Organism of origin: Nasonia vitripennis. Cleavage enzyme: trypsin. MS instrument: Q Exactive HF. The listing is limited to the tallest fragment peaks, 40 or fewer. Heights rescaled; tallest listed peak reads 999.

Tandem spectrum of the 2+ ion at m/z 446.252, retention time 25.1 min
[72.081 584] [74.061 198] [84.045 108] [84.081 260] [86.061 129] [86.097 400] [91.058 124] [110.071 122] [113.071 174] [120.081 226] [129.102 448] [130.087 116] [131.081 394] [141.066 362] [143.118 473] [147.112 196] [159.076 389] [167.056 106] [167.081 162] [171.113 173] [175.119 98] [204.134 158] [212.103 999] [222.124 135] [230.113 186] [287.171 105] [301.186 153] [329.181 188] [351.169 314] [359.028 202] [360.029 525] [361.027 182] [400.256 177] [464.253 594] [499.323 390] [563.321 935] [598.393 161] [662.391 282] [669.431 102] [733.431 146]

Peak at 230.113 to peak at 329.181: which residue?
Here the gap is 99.068, a match for valine (V) with its residue mass of 99.068.

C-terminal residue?
Lysine, K.

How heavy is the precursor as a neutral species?
Neutral mass = 2 × (m/z − 1.00728) = 890.489 Da.

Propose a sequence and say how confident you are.
GTAVVLM[Oxidation]GK 99%

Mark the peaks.
immonium V at 72.081 | immonium T at 74.061 | immonium K-NH3 at 84.081 | immonium L/I at 86.097 | y1-H2O at 129.102 | y1-NH3 at 130.087 | a2 at 131.081 | b2-H2O at 141.066 | int. AV-CO at 143.118 | y1 at 147.112 | b2 at 159.076 | int. AV at 171.113 | y2 at 204.134 | b3-H2O at 212.103 | b3 at 230.113 | y3-CH4SO at 287.171 | a4 at 301.186 | b4 at 329.181 | y3 at 351.169 | y4-CH4SO at 400.256 | y4 at 464.253 | y5-CH4SO at 499.323 | y5 at 563.321 | y6-CH4SO at 598.393 | y6 at 662.391 | y7-CH4SO at 669.431 | y7 at 733.431

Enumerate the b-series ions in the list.
b2, b3 and b4.